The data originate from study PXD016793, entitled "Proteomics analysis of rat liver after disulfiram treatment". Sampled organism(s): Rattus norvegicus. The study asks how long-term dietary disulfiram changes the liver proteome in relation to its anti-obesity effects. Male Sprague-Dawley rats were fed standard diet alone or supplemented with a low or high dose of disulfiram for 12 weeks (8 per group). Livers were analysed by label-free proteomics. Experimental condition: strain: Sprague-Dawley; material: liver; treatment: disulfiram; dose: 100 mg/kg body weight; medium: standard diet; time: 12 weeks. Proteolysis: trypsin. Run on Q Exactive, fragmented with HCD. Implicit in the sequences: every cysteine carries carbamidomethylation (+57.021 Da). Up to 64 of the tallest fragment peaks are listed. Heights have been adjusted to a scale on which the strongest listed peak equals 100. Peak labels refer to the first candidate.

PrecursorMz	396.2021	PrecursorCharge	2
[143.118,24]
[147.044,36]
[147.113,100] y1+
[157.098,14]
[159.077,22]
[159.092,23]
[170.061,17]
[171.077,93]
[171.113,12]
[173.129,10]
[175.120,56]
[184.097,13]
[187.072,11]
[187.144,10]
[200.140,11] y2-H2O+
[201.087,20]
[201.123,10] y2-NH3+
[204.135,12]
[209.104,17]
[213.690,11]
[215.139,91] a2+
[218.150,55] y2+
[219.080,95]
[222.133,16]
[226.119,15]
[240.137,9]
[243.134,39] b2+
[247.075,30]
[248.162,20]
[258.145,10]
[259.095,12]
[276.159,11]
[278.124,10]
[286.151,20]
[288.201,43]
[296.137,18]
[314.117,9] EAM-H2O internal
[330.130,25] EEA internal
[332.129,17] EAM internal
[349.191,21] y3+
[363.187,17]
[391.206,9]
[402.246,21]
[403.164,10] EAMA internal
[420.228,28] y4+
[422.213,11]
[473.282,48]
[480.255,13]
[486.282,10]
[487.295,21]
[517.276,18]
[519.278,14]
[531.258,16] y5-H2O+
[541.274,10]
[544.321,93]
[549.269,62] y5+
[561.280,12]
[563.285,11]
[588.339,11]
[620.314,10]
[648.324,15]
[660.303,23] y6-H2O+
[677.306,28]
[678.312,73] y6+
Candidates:
  LEEAMAK | 0.99
Elemental formula: C33H58N8O12S
Explained intensity: 35%
Cleavages seen: 6 of 6
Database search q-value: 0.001
Source protein: Glutathione S-transferase omega (Gsto1, A6JHR8)
Location: 153-159
Organism: Rattus norvegicus
Measured neutral mass: 790.390 Da
Order taken from the database: none